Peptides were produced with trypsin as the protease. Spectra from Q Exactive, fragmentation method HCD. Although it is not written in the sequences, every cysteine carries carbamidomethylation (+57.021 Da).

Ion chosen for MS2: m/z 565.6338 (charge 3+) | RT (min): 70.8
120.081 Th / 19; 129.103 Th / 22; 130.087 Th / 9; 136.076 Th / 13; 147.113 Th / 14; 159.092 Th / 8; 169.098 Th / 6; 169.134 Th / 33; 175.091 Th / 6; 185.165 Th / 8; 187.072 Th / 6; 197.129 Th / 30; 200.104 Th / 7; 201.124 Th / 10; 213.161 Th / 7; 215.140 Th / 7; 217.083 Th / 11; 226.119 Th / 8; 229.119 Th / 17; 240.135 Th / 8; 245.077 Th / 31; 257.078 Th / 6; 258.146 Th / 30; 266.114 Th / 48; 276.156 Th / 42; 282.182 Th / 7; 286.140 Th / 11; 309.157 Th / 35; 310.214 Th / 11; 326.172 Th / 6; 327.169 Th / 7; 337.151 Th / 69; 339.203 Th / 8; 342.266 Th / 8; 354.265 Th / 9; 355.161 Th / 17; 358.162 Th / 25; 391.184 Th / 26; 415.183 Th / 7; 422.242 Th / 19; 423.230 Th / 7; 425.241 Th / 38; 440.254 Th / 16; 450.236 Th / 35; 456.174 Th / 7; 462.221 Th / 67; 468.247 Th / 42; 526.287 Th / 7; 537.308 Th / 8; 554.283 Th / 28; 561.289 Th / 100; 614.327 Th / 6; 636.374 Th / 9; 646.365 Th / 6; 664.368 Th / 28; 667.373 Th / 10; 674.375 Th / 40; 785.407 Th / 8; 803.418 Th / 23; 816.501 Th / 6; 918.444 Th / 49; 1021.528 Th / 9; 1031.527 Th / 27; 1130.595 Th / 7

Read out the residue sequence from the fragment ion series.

The precursor has m/z 565.6338 and charge 3+, which gives a neutral mass of 1693.880 Da.

y-ion ladder, read starting at the C-terminus, from H2O plus a proton (19.018):
y1 147.113: +128.095 = K
y2 276.156: +129.043 = E
y3 391.184: +115.028 = D
y4 462.221: +71.037 = A
y5 561.289: +99.068 = V
y6 674.375: +113.086 = L/I
y7 803.418: +129.043 = E
y8 918.444: +115.026 = D
y9 1031.527: +113.083 = L/I
y10 1130.595: +99.068 = V
Spacing between the final y ion and MH+: 564.29 = a gap that this step does not resolve

b series read N-terminus first; origin at a proton (1.007):
b ion 187.072: +186.065 = a gap that could be W, or A + D, or E + G
b ion 355.161: +168.089 = a gap that could be A + P
b ion 468.247: +113.086 = L/I
b ion 664.368: +196.121 = a gap that could be P + V
b ion 1021.528: +357.160 = a gap that this step does not resolve

b 468.247 plus y 1130.595 differs from the neutral mass plus two protons by 97.05 = P

Result: <gap 186.065><gap 168.089>LPVLDELVADEK, incomplete where a mass is shown. L is written for L/I.

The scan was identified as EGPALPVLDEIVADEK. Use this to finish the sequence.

186.065 Da is EG, whose residues add up to 186.064.
168.089 Da is PA, whose residues add up to 168.090.
The peptide's calculated mass is 1693.877 Da.

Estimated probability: 99%
Peaks accounted for:
mz,ion
561.289,y5
337.151,b4-H2O
462.221,y4
918.444,y8
266.114,b3-H2O
468.247,b5
276.156,y2
674.375,y6
425.241,int(PVLD)
450.236,b5-H2O
169.134,int(PV-CO)
245.077,int(DE)
197.129,int(PV)
258.146,y2-H2O
554.283,int(PVLDE)
664.368,b7
1031.527,y9
391.184,y3
358.162,int(LDE)
803.418,y7
129.103,y1-H2O
229.119,int(LD)
355.161,b4
440.254,a5
147.113,y1
286.140,int(VAD)
310.214,int(LPV)
217.083,int(DE-CO)
667.373,int(PVLDEI)
201.124,int(LD-CO)
130.087,y1-NH3
636.374,a7
1021.528,b10
339.203,int(GPAL)
785.407,y7-H2O
226.119,int(GPA)
185.165,int(VL-CO)
282.182,int(PAL)
1130.595,y10
327.169,a4
213.161,int(VL)
415.183,int(VADE)
614.327,y11²⁺
169.098,int(PA)
187.072,b2